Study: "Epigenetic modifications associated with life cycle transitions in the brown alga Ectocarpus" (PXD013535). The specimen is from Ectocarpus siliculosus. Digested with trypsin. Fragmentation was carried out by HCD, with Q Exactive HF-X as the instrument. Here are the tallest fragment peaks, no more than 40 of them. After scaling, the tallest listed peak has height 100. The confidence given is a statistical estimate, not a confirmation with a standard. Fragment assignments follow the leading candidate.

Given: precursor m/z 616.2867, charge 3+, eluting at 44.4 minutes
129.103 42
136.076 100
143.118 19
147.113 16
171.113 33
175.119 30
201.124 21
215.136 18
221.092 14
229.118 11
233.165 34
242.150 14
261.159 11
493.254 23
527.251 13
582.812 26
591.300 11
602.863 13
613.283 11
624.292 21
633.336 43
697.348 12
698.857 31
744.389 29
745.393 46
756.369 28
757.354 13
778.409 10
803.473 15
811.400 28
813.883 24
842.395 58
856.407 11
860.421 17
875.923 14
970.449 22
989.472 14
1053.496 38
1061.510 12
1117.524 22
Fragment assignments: Y immonium 136.076; y(15)^2+ 842.395; y(11)^2+ 633.336; y(12)^2+ 698.857; y(1) 175.119; y(13)^2+ 756.369; y(10)^2+ 582.812; y(14)^2+ 813.883; b(2) 221.092
Possible sequences:
- YGDDMTGTTTTLC(cam)VRR (90%)
Elemental formula: C74H123N23O28S2 | Monoisotopic mass: 1845.8349 Da | Precursor mass error: +1.8 ppm | Bond coverage: 7 of 15 | Source protein: ferredoxin--NADP(+) reductase (Esi_0112_0005, D8LCX8) | Species: Ectocarpus siliculosus | Stretches of unproven order: G7-R15
Further peaks fit a co-eluting peptide: LFNSGVYSTDK/2 at m/z 615.80, with y(1) 147.113; b(2) 261.159; y(5) 613.283; y(8) 856.407; y(9) 970.449; y(10) 1117.524